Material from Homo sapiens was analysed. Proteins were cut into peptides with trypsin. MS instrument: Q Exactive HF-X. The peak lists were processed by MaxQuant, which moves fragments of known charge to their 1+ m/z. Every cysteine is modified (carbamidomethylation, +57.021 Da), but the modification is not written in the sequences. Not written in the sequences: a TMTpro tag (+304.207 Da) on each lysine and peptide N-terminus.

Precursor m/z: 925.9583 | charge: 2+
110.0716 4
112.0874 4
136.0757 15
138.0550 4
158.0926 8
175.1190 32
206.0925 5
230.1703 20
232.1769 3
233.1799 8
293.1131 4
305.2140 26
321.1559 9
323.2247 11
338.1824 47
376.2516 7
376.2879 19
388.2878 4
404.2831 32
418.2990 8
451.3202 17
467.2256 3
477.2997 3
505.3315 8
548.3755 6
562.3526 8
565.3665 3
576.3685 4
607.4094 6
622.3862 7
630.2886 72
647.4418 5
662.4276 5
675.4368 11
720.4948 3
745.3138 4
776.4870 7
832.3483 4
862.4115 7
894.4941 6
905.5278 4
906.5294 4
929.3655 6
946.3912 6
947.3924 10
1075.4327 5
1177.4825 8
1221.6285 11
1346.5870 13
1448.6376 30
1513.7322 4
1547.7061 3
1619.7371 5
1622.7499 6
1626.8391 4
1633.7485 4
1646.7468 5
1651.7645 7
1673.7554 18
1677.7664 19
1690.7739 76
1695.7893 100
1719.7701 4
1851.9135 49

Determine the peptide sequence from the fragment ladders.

With m/z 925.9583 and charge 2+, the precursor has a neutral mass of 1849.902 Da.

In the y series, reading runs from the C-terminus and begins at water plus a proton (19.018):
y1 175.1190: +156.1012 = R
y2 338.1824: +163.0634 = Y
y3 467.2256: +129.0432 = a mass that would fit E
y4 630.2886: +163.0630 = Y
y5 745.3138: +115.0252 = D
y6 832.3483: +87.0345 = S
y7 946.3912: +114.0429 = N
y8 1075.4327: +129.0415 = E
y ion 1346.5870: +271.1543 = a gap that this step does not resolve
Subtract the last y ion from the whole peptide (MH+): 504.32 = a gap (could be L/I + S, or T + V, after taking off the terminal +304.21, in either order)

b series | from N-terminus | start H+ (1.007):
b1 404.2831: +403.2758 = V with the terminal +304.21
b2 505.3315: +101.0484 = T
b3 562.3526: +57.0211 = G
b4 675.4368: +113.0842 = L/I
b5 776.4870: +101.0502 = T
b6 905.5278: +129.0408 = E
b ion 1221.6285: +316.1007 = a gap that this step does not resolve
b ion 1513.7322: +292.1037 = a gap (could be E + Y, in either order)
Delta mass, final b ion to full peptide (MH+ minus water): 319.17 = a gap (could be R + Y, in either order)

So far the sequence reads VTGLTENSDY<129.0432>YR, with masses in place of the unread parts. Leu and Ile weigh the same, so both are written L.

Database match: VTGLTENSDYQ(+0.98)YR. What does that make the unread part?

129.0432 Da is Q(+0.98), whose residues add up to 129.043.
The peptide's calculated mass is 1849.902 Da.

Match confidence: almost certain
Labelled peaks: 630.2886 -> y4; 338.1824 -> y2; 175.1190 -> y1; 404.2831 -> b1; 305.2140 -> tag ion; 376.2879 -> a1; 136.0757 -> immonium Y; 1346.5870 -> y11; 675.4368 -> b4; 1221.6285 -> b9; 321.1559 -> y2-NH3; 158.0926 -> y1-NH3; 505.3315 -> b2; 562.3526 -> b3; 776.4870 -> b5; 946.3912 -> y7; 929.3655 -> y7-NH3; 647.4418 -> a4; 1075.4327 -> y8; 832.3483 -> y6; 906.5294 -> b6 13C; 745.3138 -> y5; 1513.7322 -> b11; 112.0874 -> immonium R-NH3; 905.5278 -> b6; 467.2256 -> y3